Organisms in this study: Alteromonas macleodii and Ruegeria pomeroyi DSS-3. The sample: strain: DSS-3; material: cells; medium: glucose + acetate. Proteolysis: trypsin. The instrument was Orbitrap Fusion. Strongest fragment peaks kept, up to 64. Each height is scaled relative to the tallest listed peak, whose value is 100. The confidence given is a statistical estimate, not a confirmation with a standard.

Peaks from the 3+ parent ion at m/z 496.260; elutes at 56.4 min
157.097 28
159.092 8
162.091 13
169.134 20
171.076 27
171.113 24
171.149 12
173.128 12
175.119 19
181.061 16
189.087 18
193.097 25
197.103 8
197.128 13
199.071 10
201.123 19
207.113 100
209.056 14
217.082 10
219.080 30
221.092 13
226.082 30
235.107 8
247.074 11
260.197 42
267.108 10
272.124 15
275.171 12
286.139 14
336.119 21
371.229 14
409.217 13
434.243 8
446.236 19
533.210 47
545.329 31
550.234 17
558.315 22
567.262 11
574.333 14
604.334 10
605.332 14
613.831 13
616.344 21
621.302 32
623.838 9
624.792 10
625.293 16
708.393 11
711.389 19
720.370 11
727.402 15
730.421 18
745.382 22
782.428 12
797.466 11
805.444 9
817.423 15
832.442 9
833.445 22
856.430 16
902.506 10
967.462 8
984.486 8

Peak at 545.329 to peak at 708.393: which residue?
Here the gap is 163.064, a match for tyrosine (Y) with its residue mass of 163.063.

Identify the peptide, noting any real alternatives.
ENQGRPPYGVELK (0.99)

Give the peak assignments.
226.082 is b2-H2O | 260.197 is y2 | 371.229 is y3-H2O | 545.329 is y5 | 558.315 is y10^2 | 567.262 is b5-H2O | 613.831 is y11-NH3^2 | 708.393 is y6 | 805.444 is y7 | 902.506 is y8
Looks chimeric with: GVDLTVEAGK [z=2] - 157.097 is b2 | 272.124 is b3 | 275.171 is y3 | 604.334 is y6 | 832.442 is y8